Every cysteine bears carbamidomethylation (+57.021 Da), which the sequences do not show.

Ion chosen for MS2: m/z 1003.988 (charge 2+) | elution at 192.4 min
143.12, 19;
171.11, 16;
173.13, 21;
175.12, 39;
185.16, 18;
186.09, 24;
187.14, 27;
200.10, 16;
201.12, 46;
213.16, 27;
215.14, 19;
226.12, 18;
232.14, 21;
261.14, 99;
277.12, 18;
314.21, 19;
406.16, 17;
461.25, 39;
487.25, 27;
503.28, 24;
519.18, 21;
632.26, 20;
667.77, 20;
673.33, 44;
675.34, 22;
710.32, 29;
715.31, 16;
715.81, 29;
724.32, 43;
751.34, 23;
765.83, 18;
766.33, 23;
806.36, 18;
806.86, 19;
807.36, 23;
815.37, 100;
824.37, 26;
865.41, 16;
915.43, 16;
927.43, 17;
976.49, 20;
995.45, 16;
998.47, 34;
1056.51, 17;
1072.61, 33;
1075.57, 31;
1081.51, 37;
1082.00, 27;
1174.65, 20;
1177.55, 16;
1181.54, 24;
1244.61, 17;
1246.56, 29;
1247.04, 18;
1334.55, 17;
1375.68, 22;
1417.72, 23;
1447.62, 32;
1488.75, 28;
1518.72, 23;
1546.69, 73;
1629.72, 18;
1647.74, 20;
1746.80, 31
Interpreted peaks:
y2 261.14
y12 1375.68
b2 186.09
b5 519.18
b12 1334.55
b12++ 667.77
b13 1447.62
b13++ 724.32
b14 1546.69
b15 1647.74
b15++ 824.37
b16 1746.80
b13-H2O++ 715.31
b13-NH3++ 715.81
b15-H2O 1629.72
b15-H2O++ 815.37
p-NH3++ 995.45
internal LVT 314.21
Putative peptide: ANSMDIAMDRDNLVTVIE
Posterior probability: 0.75
Neutral mass: 2005.961 Da

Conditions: Sample details: organism: Synechococcus; treatment: cyanophage infection. Proteins were subjected to digestion with trypsin. Acquired on Q Exactive with HCD.